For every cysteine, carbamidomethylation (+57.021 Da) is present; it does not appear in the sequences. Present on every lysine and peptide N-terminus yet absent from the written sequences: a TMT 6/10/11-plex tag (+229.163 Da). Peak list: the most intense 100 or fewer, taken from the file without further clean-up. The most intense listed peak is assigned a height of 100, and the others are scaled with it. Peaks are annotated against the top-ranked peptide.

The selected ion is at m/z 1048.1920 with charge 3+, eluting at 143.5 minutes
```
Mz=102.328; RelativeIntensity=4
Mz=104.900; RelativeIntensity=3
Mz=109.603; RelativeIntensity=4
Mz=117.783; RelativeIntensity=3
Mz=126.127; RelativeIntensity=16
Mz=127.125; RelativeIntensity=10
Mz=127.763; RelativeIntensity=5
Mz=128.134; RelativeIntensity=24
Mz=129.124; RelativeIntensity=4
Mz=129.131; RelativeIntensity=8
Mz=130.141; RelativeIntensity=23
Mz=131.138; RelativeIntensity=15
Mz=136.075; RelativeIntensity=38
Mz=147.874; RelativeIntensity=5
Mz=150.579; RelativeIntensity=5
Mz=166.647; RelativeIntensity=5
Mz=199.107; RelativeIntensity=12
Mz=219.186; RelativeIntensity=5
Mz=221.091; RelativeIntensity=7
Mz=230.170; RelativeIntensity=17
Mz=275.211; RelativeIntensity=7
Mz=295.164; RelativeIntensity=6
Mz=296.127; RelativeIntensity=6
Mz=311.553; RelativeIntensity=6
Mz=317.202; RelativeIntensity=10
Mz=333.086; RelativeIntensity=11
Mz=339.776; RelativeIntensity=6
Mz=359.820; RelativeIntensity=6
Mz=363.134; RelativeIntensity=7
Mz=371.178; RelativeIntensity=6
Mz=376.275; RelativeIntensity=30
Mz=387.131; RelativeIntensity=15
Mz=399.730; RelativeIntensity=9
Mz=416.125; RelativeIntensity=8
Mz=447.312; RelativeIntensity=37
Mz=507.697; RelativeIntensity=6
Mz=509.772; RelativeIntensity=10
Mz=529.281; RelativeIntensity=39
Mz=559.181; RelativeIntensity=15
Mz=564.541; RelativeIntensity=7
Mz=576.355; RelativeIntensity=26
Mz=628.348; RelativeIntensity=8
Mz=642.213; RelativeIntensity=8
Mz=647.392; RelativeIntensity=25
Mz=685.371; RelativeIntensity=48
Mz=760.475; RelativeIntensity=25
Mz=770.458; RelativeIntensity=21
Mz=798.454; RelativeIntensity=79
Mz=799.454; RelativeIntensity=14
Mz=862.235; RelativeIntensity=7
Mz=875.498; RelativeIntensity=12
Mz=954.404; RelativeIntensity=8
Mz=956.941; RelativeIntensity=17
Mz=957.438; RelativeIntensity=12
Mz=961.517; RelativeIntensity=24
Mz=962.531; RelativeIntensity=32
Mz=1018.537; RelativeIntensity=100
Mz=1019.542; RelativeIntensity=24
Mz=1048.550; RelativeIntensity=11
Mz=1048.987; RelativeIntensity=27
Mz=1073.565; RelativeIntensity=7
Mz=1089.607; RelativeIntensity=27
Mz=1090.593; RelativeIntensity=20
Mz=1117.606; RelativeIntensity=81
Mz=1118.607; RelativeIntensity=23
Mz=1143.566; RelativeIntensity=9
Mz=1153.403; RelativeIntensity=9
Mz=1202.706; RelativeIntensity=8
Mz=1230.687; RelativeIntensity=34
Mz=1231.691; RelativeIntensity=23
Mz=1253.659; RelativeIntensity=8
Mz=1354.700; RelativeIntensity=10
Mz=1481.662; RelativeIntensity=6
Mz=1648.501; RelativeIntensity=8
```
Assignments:
mz,ion
376.28,y1 +K
447.31,y2 +A
576.36,y3 +E
647.39,y4 +A
760.48,y5 +L
875.50,y6 +D
962.53,y7 +S
1090.59,y8 +Q
1253.66,y9 +Y
1354.70,y10 +T
956.94,y15 2+
317.20,b1 +S
529.28,b3 +PD
628.35,b4 +V
685.37,b5 +G
798.45,b6 +L
961.52,b7 +Y
1018.54,b8 +G
1117.61,b9 +V
1230.69,b10 +I
1073.57,y8-NH3
770.46,a6
1089.61,a9
221.09,YG internal
333.09,CGD internal
387.13,PEC internal
559.18,PECGD internal
136.08,imm. Y
230.17,whole tag
126.13,reporter ion
127.13,reporter ion
128.13,reporter ion
129.12,reporter ion
129.13,reporter ion
130.14,reporter ion
131.14,reporter ion
799.45,b6 isotope
957.44,y15 2+ isotope
1019.54,b8 isotope
1118.61,b9 isotope
1231.69,b10 isotope
Candidates:
* SPDVGLYGVIPECGDTYQSDLAEAK	0.99
PTMs: only the fixed ones
Formula: C132[13C]8H218N30[15N]2O47S
Error: -1.3 ppm
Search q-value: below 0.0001
Protein match: IQ motif containing GTPase activating protein 1 (IQGAP1, A0ABI7Y4J9)
Protein positions: 648-672
Species: Felis catus
Observed mass: 3141.554 Da
Stretches of unproven order: P2-D3, P11-D15

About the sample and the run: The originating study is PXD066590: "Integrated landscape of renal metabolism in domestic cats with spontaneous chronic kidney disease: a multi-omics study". The analysed material came from Felis catus. Tissue bead-beaten in RIPA, spiked with beta-lactoglobulin, reduced, alkylated, acetone precipitated, trypsin/Lys-C digested, TMT 6-plex labelled, pooled, RP and SCX cleaned; nanoLC-MS/MS on Orbitrap Fusion Lumos, three injections per TMT set. Conditions of this sample: material: kidney cortex. The digest was prepared with trypsin. The data come from Orbitrap Fusion Lumos.